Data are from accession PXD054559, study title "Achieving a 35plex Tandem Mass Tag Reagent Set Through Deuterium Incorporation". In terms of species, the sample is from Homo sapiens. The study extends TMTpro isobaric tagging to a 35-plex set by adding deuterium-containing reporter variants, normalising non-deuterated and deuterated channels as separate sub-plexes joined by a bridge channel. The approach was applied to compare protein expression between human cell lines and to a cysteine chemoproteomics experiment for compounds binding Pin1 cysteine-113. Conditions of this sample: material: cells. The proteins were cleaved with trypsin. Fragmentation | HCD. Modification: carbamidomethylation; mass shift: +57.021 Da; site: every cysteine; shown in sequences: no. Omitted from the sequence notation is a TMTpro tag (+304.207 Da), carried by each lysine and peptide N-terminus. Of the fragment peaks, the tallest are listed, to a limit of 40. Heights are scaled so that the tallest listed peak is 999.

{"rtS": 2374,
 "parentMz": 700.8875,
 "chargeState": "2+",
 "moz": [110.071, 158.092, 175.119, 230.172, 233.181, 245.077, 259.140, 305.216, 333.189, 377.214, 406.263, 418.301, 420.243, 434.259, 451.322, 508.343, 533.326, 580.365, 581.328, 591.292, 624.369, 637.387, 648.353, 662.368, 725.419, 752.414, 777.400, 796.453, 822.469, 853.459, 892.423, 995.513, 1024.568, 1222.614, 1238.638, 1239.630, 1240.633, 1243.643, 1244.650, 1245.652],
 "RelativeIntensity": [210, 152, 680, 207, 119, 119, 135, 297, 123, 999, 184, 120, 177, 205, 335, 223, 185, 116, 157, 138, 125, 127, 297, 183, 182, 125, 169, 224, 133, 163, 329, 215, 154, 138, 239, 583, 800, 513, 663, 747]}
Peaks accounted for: 175.12 (y1+ +R), 377.21 (y3+ +TT), 777.40 (y7+), 995.51 (y9+ +FA), 406.26 (b1+ +T), 624.37 (b3+ +FA), 725.42 (b4+ +T), 796.45 (b5+ +A), 1024.57 (b7+ +LD), 158.09 (y1-NH3+), 259.14 (y2-NH3+), 305.22 (whole tag)
Rank 1: TFATALDTTR (99%)
Chemical formula: C55[13C]7H102N14[15N]2O20
Error: -2.0 ppm
Measured neutral mass: 1399.760 Da
Stretches of unproven order: F2-A3, L6-D7